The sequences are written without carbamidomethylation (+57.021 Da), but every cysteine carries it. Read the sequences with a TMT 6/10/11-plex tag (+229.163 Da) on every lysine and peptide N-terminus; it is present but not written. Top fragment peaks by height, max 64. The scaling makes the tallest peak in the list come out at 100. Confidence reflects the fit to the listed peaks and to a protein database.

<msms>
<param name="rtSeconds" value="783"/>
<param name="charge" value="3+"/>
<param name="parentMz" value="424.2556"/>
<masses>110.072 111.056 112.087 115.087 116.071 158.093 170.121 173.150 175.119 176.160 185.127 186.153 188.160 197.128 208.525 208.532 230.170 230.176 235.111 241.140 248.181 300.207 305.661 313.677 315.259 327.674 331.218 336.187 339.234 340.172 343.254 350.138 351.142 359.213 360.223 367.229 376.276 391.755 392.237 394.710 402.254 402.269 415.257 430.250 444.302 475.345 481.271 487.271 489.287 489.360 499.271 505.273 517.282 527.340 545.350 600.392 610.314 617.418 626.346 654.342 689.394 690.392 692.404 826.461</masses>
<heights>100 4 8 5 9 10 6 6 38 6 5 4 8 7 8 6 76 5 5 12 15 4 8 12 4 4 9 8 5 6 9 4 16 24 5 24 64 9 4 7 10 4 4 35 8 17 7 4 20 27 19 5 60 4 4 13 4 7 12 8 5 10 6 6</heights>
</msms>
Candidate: EASHQLK [very likely]; HNESVVK [long shot]
Another sequence also explains some of the peaks.
Chemical formula: C50[13C]8H97N13[15N]2O16
Monoisotopic mass: 1269.7447 Da
Error: +0.2 ppm
Share of listed intensity explained: 56%
Backbone bonds with an ion: 6 of 6
Measured neutral mass: 1269.745 Da
Order taken from the database: none
Annotated peaks, taking the likeliest candidate:
m/z 376.28: y1 +K
m/z 489.36: y2 +L
m/z 617.42: y3 +Q
m/z 359.21: b1 +E
m/z 430.25: b2 +A
m/z 517.28: b3 +S
m/z 654.34: b4 +H
m/z 327.67: b4(2+)
m/z 600.39: y3-17
m/z 499.27: b3-18
m/z 331.22: a1
m/z 402.25: a2
m/z 489.29: a3
m/z 626.35: a4
m/z 110.07: H immonium
m/z 230.17: intact tag

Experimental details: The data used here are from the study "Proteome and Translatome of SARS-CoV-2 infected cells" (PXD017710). The sample was taken from Homo sapiens. Human cells were infected with SARS-CoV-2 and their proteome and translatome were profiled at 2, 6, 10 and 24 hours after infection. Samples were multiplexed with TMT labelling, with a bridge channel of control sample, and the pooled multiplex was fractionated by high-pH reversed-phase chromatography. Conditions of this sample: run type: fraction series; material: cells; fraction: 4. Digestion: trypsin. Fragment spectra were generated by HCD and measured on Q Exactive HF.